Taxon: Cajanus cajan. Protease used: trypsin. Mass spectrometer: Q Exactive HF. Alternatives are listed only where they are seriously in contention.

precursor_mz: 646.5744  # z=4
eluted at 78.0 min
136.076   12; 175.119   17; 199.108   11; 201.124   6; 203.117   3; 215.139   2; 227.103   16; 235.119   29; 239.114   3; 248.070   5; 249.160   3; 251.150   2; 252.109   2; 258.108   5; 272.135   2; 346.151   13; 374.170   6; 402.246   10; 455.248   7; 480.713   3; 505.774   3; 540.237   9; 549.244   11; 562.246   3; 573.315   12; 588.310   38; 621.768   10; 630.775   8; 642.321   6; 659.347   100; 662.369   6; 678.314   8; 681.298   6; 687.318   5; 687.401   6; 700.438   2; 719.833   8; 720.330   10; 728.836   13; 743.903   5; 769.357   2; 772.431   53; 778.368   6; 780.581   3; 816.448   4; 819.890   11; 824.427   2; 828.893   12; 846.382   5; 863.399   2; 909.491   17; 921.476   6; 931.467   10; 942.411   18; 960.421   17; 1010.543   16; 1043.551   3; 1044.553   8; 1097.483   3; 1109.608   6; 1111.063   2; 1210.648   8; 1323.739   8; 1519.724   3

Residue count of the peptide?
It contains 22 residues.

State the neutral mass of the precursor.
The neutral mass is 2582.268 Da, from (m/z − 1.00728) × 4.

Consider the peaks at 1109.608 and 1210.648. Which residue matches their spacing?
Difference 101.040, in line with threonine (T) (residue mass 101.048).

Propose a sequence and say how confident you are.
HPEFSTFNHYLTVTHLAGEINR (0.99)

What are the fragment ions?
136.076: Imm-Y | 175.119: y(1) | 199.108: int PE-CO | 201.124: int TV | 215.139: int LT | 227.103: int PE | 235.119: b(2) | 239.114: int TH | 251.150: int HL | 252.109: int NH | 258.108: int AGE | 272.135: y(2)-NH3 | 346.151: b(3)-H2O | 374.170: int PEF | 402.246: y(3) | 455.248: y(8)^2+ | 480.713: b(8)^2+ | 505.774: y(9)^2+ | 540.237: b(9)-H2O^2+ | 549.244: b(9)^2+ | 588.310: y(5) | 621.768: b(10)-H2O^2+ | 630.775: b(10)^2+ | 642.321: b(16)^3+ | 659.347: y(6) | 662.369: y(12)^2+ | 678.314: b(11)-H2O^2+ | 681.298: b(6)-H2O | 687.318: b(11)^2+ | 728.836: b(12)-H2O^2+ | 743.903: y(13)^2+ | 772.431: y(7) | 778.368: b(13)-H2O^2+ | 828.893: b(14)-H2O^2+ | 846.382: b(7) | 909.491: y(8) | 942.411: b(8)-H2O | 960.421: b(8) | 1010.543: y(9) | 1097.483: b(9) | 1109.608: y(10) | 1210.648: y(11) | 1323.739: y(12)

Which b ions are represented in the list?
b2, b7, b8, b9, b10, b11 and b16.

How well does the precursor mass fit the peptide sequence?
Calculation gives m/z 646.5739, hence an error of +0.7 ppm.

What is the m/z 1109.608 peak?
At m/z 1109.608 the ion is y(10), which denotes the last 10 residues (VTHLAGEINR), charge 1+.

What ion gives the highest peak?
m/z 659.347 is assigned as y(6), that is, the last 6 residues (AGEINR), charge 1+.